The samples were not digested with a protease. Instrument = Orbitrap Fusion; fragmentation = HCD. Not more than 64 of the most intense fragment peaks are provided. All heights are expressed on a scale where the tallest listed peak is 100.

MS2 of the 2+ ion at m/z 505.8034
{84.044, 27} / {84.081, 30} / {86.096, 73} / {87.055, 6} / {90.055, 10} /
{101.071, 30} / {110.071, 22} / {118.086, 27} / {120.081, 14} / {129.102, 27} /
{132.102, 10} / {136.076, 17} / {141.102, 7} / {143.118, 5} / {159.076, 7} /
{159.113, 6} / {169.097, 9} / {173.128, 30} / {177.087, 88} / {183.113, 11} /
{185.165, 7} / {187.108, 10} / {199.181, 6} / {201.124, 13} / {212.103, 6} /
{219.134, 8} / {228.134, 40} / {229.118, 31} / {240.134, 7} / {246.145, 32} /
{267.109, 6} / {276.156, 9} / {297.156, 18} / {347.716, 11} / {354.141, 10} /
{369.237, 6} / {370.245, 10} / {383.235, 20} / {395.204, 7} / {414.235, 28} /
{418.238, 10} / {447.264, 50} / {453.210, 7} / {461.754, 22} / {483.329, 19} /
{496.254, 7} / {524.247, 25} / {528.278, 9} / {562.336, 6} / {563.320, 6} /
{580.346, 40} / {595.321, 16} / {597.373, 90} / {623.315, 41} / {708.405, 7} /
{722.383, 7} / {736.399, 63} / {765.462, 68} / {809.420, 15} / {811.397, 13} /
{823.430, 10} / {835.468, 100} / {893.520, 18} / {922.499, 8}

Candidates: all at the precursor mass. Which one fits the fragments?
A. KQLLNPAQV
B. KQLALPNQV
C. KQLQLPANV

Selected: A, KQLLNPAQV. Compare the matched b and y ions: 12 for A, 7 for B and 4 for C.

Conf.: 99%
Ion assignments: 118.086 [y_1], 246.145 [y_2], 414.235 [y_4], 528.278 [y_5], 370.245 [b_3], 483.329 [b_4], 597.373 [b_5], 347.716 [b_6++], 765.462 [b_7], 383.235 [b_7++], 893.520 [b_8], 447.264 [b_8++], 228.134 [y_2-H2O], 229.118 [y_2-NH3], 240.134 [b_2-NH3], 580.346 [b_5-NH3], 297.156 [internal PAQ], 84.044 [immonium Q-NH3], 84.081 [immonium K-NH3], 86.096 [immonium L/I], 87.055 [immonium N], 101.071 [immonium Q]